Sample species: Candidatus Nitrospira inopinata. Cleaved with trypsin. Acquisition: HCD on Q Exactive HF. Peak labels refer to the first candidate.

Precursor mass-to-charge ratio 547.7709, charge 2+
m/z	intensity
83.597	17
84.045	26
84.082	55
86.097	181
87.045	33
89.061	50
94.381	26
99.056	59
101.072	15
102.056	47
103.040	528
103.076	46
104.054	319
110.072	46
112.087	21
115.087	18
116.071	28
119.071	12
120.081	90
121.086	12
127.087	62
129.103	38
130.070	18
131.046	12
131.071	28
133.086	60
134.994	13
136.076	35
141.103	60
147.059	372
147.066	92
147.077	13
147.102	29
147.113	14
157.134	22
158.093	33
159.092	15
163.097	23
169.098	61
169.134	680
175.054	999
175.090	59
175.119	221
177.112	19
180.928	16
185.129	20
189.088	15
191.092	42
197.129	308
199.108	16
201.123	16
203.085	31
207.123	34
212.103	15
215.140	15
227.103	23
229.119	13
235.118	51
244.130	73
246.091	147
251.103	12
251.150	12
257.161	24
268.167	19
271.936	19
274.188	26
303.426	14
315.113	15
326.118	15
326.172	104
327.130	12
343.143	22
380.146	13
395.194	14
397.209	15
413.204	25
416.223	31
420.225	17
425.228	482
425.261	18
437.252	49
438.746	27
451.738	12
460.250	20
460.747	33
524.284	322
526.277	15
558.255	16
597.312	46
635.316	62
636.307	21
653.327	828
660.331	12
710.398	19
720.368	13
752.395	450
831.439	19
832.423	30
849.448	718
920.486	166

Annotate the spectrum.
* 175.119 = y1
* 274.188 = y2
* 437.252 = y3
* 524.284 = y4
* 653.327 = y5
* 752.395 = y6
* 849.448 = y7
* 425.228 = y7^2
* 920.486 = y8
* 460.747 = y8^2
* 175.054 = b1
* 246.091 = b2
* 343.143 = b3
* 158.093 = y1-NH3
* 257.161 = y2-NH3
* 420.225 = y3-NH3
* 635.316 = y5-H2O
* 636.307 = y5-NH3
* 831.439 = y7-H2O
* 832.423 = y7-NH3
* 416.223 = y7-H2O^2
* 451.738 = y8-H2O^2
* 147.059 = a1
* 141.103 = int AP-CO
* 169.098 = int AP
* 169.134 = int PV-CO
* 197.129 = int PV
* 201.123 = int VE-CO
* 229.119 = int VE
* 251.103 = int SY
* 268.167 = int APV
* 326.172 = int PVE
* 380.146 = int ESY
* 397.209 = int APVE
* 413.204 = int PVES
* 84.045 = imm E-H2O
* 102.056 = imm E
* 104.054 = imm M
* 112.087 = imm R-NH3
* 136.076 = imm Y

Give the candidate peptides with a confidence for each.
[Carbamyl]-MAPVESYVR [90%]

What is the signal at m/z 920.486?
The peak at m/z 920.486 comes from y8, that is, the last 8 residues (APVESYVR), charge 1+.